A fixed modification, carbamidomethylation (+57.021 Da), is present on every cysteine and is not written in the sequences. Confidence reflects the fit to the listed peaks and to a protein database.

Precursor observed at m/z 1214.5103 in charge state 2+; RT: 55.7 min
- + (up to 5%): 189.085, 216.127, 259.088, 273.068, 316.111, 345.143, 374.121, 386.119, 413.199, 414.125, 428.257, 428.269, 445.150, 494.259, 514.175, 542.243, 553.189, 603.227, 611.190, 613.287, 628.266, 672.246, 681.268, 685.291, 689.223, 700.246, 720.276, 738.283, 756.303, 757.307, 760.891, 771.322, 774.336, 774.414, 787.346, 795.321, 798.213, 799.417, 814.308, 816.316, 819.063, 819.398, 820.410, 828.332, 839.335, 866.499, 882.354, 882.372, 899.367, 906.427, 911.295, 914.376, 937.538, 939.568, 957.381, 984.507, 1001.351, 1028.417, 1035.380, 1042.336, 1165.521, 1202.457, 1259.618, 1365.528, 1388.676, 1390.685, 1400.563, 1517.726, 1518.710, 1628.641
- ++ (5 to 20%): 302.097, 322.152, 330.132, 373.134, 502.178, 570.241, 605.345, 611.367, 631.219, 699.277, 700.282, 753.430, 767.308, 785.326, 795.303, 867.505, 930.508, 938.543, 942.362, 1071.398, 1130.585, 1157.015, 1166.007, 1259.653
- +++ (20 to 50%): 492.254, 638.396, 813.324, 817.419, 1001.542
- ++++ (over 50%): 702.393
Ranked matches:
  GEDAEES[+79.9663]LEEEEALDPLGIM[+15.9949]R 99%
Calculated mass: 2427.0036 Da
Intensity explained: 59%
Backbone bonds with an ion: 16 of 20
Organism: Homo sapiens
Precursor neutral mass: 2427.006 Da
Order taken from the database: G1-D3, G18-I19, M20-R21
Ions assigned: 322.15 is y2; 492.25 is y4; 605.35 is y5; 702.39 is y6; 817.42 is y7; 930.51 is y8; 1001.54 is y9; 1130.59 is y10; 1259.62 is y11; 1388.68 is y12; 1517.73 is y13; 302.10 is b3; 373.13 is b4; 502.18 is b5; 631.22 is b6; 798.21 is b7; 911.30 is b8; 428.26 is y4-CH4SO; 638.40 is y6-CH4SO; 799.42 is y7-H2O; 866.50 is y8-CH4SO; 937.54 is y9-CH4SO; 984.51 is y9-NH3; 700.25 is b7-H3PO4; 813.32 is b8-H3PO4; 942.36 is b9-H3PO4; 1071.40 is b10-H3PO4; 1628.64 is b15-H3PO4; 603.23 is a6; 1165.52 is precursor-H3PO4^2; 316.11 is EDA internal

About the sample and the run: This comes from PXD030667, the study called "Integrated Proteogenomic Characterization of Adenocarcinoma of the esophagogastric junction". The sample under study is from Homo sapiens. Protein digestion was performed with trypsin. Measurements were performed with autoflex as the instrument.